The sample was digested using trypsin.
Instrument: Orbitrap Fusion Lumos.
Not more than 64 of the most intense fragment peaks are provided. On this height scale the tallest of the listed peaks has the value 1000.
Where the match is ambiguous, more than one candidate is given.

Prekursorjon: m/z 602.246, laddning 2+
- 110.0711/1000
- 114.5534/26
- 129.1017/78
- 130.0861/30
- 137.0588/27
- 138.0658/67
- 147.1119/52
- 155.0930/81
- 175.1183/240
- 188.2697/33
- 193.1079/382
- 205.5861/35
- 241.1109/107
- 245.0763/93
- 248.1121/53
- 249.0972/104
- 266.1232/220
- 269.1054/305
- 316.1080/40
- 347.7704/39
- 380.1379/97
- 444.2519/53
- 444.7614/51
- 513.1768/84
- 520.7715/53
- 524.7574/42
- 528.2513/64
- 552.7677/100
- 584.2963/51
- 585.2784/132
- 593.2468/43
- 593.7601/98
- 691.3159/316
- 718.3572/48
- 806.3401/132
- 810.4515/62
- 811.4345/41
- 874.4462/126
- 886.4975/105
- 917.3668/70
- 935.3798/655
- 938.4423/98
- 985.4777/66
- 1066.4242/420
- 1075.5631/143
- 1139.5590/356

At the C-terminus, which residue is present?
R (arginine).

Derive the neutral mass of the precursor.
The m/z less the proton mass (1.00728), all multiplied by 2, is 1202.477 Da.

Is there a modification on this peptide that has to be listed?
No modification to report.

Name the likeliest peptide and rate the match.
HMEDYHTDR [near certain, 99%]

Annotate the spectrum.
110.0711 immonium H, 935.3798 y7, 1066.4242 y8, 691.3159 y5, 269.1054 b2, 175.1183 y1, 806.3401 y6, 241.1109 a2, 380.1379 b3-H2O, 245.0763 internal ED, 513.1768 b4, 917.3668 y7-H2O, 528.2513 y4

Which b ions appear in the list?
b2 and b4.

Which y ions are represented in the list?
y1, y4, y5, y6, y7 and y8.